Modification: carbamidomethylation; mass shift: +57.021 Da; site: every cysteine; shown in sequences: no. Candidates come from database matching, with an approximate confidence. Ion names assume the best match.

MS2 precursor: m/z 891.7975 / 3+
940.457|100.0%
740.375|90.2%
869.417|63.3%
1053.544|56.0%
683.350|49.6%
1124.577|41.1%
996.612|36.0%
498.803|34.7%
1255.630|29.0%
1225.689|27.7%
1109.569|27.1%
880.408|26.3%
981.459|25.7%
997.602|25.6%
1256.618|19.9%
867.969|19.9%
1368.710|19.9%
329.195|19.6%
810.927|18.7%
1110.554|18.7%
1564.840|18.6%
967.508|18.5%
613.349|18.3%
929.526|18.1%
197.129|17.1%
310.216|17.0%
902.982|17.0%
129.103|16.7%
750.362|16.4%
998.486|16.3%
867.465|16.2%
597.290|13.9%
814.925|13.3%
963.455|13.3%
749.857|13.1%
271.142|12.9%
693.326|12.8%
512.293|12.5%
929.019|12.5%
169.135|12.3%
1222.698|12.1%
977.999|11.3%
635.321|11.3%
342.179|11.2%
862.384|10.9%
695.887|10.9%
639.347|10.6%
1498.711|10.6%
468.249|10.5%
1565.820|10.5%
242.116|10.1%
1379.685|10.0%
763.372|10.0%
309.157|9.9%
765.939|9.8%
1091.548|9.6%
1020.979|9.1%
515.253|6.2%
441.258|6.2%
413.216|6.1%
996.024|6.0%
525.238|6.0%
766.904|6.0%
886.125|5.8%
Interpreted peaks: 329.195 (y3 +GPR), 683.350 (y7), 342.179 (y7^2), 740.375 (y8 +G), 869.417 (y9 +E), 940.457 (y10 +A), 1053.544 (y11 +L), 1124.577 (y12 +A), 1255.630 (y13 +M), 1368.710 (y14 +L), 1564.840 (y16 +PV), 468.249 (b5), 597.290 (b6 +E), 880.408 (b9 +GPE), 981.459 (b10 +T), 1109.569 (b11 +K), 810.927 (b16^2), 867.465 (b17^2 +L), 902.982 (b18^2 +A), 967.508 (b19^2 +E), 996.024 (b20^2 +G), 862.384 (b9-H2O), 963.455 (b10-H2O), 1091.548 (b11-H2O), 766.904 (b15-NH3^2), 886.125 (p-NH3^3), 169.135 (int PV-CO), 197.129 (int PV), 310.216 (int PVL), 441.258 (int PVLM), 512.293 (int PVLMA), 867.969 (b17^2 isotope)
ID: PPTATEGPETKPVLMALAEGPGAEGPR (0.99)
PTMs: none; Calculated monoisotopic mass: 2672.3480 Da; Mass error: +8.5 ppm; From protein: Transcription intermediary factor 1-beta (TRIM28, Q13263); Neutral mass: 2672.371 Da; Stretches of unproven order: P1-T5, G7-E9, P12-V13, P21-E24, G25-R27

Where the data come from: Taxon: Homo sapiens. These are HCD spectra.